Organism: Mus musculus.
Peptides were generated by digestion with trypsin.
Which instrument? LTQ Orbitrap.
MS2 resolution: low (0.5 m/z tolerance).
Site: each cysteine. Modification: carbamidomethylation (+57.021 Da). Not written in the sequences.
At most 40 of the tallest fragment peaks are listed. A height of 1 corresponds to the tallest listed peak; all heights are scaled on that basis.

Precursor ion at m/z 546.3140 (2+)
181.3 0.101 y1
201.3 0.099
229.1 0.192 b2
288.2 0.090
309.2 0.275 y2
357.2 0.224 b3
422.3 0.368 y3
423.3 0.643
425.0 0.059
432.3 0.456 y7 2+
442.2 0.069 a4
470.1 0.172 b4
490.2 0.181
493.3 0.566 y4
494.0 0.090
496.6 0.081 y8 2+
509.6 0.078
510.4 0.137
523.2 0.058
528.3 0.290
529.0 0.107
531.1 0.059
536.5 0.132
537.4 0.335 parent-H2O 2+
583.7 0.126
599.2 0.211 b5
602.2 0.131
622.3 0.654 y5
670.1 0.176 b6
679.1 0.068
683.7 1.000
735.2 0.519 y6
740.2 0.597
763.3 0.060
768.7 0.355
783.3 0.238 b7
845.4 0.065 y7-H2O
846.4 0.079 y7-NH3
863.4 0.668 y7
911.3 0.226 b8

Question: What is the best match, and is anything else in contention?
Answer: VEQLEALQR[+6.0201]
Match probability: 99%

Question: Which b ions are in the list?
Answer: b2, b3, b4, b5, b6, b7 and b8.

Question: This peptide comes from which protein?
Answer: Aldehyde dehydrogenase, dimeric NADP-preferring (Aldh3a1, P47739), residues 27 to 35; it is shared, with other genes numbering 1.

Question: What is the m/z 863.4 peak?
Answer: m/z 863.4 is assigned as y7, that is, the last 7 residues (QLEALQR), charge 1+.